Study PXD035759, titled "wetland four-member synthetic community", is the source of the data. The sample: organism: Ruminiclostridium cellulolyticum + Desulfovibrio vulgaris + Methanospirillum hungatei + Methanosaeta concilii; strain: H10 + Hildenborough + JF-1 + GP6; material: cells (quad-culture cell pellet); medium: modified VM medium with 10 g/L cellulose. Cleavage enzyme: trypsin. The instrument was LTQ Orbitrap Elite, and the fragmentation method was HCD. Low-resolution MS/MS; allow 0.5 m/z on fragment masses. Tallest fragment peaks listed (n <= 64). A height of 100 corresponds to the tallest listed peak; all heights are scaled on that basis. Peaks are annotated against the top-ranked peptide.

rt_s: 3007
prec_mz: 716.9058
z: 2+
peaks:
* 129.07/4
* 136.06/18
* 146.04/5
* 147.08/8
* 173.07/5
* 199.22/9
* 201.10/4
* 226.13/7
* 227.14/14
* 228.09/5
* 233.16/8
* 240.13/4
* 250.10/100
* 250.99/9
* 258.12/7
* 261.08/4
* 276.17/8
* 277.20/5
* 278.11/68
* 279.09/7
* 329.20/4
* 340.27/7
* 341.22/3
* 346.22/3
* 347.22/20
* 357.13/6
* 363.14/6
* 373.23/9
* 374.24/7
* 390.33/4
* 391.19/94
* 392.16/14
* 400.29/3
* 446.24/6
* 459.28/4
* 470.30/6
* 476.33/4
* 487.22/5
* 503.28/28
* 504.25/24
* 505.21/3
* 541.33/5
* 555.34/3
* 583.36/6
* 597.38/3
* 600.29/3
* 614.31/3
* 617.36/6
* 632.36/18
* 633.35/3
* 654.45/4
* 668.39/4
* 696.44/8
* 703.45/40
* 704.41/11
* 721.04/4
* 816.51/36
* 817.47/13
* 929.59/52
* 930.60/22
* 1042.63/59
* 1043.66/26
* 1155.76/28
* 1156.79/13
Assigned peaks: a2 250.10, b3 391.19, b2 278.11, y10 1042.63, y9 929.59, y7 703.45, y8 816.51, y5 503.28, y11 1155.76, y10 M+1 1043.66, b8 930.60, y3 347.22, y6 632.36, Imm-Y 136.06, b3 M+1 392.16, y8 M+1 817.47, y11 M+1 1156.79, y7 M+1 704.41, b3-H2O 373.23, y2 276.17, y1 147.08, y2-H2O 258.12, b5 617.36, y4 446.24, a3 363.14, b4-NH3 487.22, y1-H2O 129.07, y3-H2O 329.20, a4 476.33, b2-NH3 261.08, y6 M+1 633.35, y6-H2O 614.31, b5-NH3 600.29
Proposed sequence: NYIIILAEGVAEK, near certain
Modified residues: none | Chemical formula: C66H109N15O20 | Bond coverage: 11 of 12 | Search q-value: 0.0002 | Protein match: ATP-dependent 6-phosphofructokinase (pfkA, B8I6U8) | Location: 219-231 | Taxon: Ruminiclostridium cellulolyticum | Stretches of unproven order: N1-Y2